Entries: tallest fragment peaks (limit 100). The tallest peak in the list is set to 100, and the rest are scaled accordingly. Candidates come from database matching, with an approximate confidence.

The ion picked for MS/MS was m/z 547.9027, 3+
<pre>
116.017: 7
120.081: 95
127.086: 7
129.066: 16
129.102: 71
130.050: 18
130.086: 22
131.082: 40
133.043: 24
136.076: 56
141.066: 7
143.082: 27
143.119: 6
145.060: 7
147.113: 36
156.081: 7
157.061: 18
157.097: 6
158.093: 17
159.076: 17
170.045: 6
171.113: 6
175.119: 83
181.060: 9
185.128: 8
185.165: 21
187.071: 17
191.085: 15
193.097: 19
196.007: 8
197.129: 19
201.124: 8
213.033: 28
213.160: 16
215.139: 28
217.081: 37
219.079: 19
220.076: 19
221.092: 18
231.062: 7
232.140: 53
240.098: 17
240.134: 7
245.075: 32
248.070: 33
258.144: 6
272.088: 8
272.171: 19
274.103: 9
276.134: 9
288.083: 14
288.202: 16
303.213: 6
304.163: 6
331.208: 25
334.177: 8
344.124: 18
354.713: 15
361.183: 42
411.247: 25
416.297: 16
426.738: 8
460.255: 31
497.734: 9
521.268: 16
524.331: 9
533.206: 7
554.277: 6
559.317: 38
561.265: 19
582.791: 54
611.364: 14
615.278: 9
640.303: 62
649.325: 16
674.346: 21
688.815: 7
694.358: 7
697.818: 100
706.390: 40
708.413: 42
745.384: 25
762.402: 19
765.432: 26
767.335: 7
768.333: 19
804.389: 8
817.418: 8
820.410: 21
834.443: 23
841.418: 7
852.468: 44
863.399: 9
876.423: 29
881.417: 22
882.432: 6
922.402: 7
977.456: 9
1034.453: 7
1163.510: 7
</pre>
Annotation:
- 120.081: imm F
- 133.043: imm C(cam)
- 158.093: y1-17
- 175.119: y1
- 220.076: a2
- 232.140: y2
- 248.070: b2
- 288.083: internal DDG
- 361.183: y3
- 497.734: y8^2+
- 554.277: y9^2+
- 582.791: y10^2+
- 615.278: y5-17
- 640.303: y11^2+
- 688.815: y12-18^2+
- 697.818: y12^2+
- 863.399: y7-17
Match: SC(cam)DDGLNTFRDEGR (confidence 99%)
Mods: carbamidomethylation on C2
Molecular formula: C64H100N22O27S
Monoisotopic mass: 1640.6849 Da
Matched intensity: 30%
Bonds covered: 8 of 13
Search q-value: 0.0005
Taxon: Mus musculus

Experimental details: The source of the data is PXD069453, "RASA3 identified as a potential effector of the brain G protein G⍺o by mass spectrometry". The biological source of the sample is Mus musculus. Conditions of this sample: material: whole brain lysate immunoprecipitate; treatment: control IgG IP; extract: gel plug in-gel tryptic digest. The digest was prepared with trypsin. Tandem mass spectra were obtained on Q Exactive Plus.